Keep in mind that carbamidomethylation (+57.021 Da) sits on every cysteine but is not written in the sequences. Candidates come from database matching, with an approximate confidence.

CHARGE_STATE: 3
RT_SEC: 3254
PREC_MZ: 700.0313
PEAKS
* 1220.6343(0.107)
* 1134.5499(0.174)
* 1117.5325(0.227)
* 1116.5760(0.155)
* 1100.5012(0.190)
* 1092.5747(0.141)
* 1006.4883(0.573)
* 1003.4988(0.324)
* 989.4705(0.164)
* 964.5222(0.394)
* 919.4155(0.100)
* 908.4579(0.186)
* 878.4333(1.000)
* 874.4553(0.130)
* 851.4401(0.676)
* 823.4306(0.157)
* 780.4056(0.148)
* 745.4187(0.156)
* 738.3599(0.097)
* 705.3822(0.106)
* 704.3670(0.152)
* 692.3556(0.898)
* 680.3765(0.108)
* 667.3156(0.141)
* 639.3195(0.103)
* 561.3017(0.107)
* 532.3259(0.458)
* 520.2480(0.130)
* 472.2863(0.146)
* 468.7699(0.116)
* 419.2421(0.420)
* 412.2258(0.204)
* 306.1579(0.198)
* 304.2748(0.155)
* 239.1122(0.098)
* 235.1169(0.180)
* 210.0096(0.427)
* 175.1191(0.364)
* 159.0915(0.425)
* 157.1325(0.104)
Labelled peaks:
175.1191 y1 +R
306.1579 y2 +M
692.3556 y5 +CII
878.4333 y6 +W
1006.4883 y7 +Q
1134.5499 y8 +Q
419.2421 b4
532.3259 b5 +L
704.3670 b7 +GD
851.4401 b8 +F
964.5222 b9 +L
1092.5747 b10 +Q
1220.6343 b11 +Q
989.4705 y7-NH3
1117.5325 y8-NH3
157.1325 a2
235.1169 int PH
520.2480 int PHLGD
667.3156 int PHLGDF
159.0915 immonium W
Hits: {"LAPHLGDFLQQWCIIMR": 0.99}
Mods: only the fixed ones
Chemical formula: C96H148N26O23S2
Mass error: +3.3 ppm
Intensity explained: 68%
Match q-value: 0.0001
Protein: HEAT repeat-containing protein (TGGT1_216590, S7UM02)
Protein positions: 884-900
Order not shown by the fragments: L1-H4, G6-D7, C13-I15

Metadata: The sample analysed here came from Toxoplasma gondii GT1. Sample details: material: tachyzoites. Peptides were generated by digestion with trypsin. MS/MS acquired on Q Exactive.